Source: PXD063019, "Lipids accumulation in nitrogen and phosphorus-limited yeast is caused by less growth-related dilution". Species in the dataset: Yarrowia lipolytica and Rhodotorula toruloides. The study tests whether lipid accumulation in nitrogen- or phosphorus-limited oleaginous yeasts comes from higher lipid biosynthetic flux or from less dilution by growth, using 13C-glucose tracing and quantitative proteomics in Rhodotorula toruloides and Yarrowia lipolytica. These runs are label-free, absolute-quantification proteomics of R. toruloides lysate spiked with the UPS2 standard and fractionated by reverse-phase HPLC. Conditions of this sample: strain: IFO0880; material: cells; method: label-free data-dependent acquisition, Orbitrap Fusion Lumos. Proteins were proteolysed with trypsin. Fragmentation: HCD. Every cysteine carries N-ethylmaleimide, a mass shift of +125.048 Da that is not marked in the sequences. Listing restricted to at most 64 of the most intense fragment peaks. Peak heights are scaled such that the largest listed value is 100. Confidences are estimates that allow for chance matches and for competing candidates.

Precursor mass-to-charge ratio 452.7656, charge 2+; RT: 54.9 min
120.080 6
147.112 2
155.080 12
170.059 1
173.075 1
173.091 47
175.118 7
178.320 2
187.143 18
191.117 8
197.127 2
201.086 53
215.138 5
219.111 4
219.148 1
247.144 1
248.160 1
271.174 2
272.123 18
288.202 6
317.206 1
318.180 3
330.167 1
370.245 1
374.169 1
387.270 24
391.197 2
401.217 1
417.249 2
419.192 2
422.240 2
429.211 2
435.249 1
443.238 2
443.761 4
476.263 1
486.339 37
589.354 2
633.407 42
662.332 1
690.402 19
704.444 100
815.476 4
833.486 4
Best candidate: AEAFVVLR
Confidence in the match: 99%
Could also be: none found
Chemical formula: C42H69N11O11
Theoretical neutral mass: 903.5178 Da
Precursor error: -1.3 ppm
Bond coverage: 7 of 7
Stretches of unproven order: none
Ion assignments:
m/z 120.080: F immonium
m/z 173.091: a2+
m/z 175.118: y1+
m/z 191.117: int. AF-CO
m/z 201.086: b2+
m/z 219.111: int. AF
m/z 219.148: int. FV-CO
m/z 247.144: int. FV
m/z 271.174: y2-NH3+
m/z 272.123: b3+
m/z 288.202: y2+
m/z 317.206: y5++
m/z 318.180: int. AFV
m/z 370.245: y3-NH3+
m/z 387.270: y3+
m/z 391.197: a4+
m/z 417.249: y7++
m/z 419.192: b4+
m/z 443.761: parent-H2O++
m/z 486.339: y4+
m/z 633.407: y5+
m/z 704.444: y6+
m/z 815.476: y7-H2O+
m/z 833.486: y7+